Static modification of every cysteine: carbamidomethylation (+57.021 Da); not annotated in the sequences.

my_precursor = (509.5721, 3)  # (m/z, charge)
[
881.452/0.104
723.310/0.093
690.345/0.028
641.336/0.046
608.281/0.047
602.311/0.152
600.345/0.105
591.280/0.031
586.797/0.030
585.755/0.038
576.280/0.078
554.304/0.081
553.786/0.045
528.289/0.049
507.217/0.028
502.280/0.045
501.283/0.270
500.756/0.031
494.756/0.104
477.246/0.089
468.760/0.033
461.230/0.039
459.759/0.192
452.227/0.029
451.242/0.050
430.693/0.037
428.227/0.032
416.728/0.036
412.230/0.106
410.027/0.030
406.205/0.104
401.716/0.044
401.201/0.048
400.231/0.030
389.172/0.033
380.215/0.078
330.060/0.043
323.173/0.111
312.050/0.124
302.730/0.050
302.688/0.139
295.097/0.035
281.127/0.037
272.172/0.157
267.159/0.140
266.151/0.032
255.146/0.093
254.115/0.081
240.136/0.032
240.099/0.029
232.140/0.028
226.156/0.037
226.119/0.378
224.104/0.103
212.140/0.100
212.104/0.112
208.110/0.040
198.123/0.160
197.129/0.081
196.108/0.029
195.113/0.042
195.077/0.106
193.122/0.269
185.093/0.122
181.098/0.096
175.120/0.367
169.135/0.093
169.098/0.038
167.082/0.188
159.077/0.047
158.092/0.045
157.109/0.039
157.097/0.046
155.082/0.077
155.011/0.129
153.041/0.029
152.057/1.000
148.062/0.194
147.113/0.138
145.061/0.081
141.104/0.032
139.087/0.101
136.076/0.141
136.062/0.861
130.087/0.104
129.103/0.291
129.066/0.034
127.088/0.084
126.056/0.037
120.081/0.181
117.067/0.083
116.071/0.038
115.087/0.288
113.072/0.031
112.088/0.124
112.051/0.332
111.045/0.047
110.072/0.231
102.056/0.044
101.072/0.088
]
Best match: PQPPQDS(+79.97)PVTQPR
How sure: 99%
Close rivals: none found
Modifications: phosphorylation on S7 | Calculated monoisotopic mass: 1525.6926 Da | Mass error: +1.2 ppm | Explained intensity: 22% | Bond coverage: 7 of 12 | Precursor neutral mass: 1525.694 Da
Identified fragments: [(101.072, "immonium Q"), (112.088, "immonium R-NH3"), (157.109, "y1-H2O"), (158.092, "y1-NH3"), (175.120, "y1"), (198.123, "a2"), (208.110, "b2-H2O"), (226.119, "b2"), (255.146, "y2-NH3"), (272.172, "y2"), (323.173, "b3"), (400.231, "y3"), (501.283, "y4"), (502.280, "y4 M+1"), (553.786, "y10-H3PO4^2"), (600.345, "y5"), (602.311, "y11-H3PO4^2"), (881.452, "y8-H3PO4")]

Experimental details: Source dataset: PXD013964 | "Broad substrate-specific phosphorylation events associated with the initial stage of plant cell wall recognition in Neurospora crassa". The sample under study is from Neurospora crassa. Instrument = Q Exactive.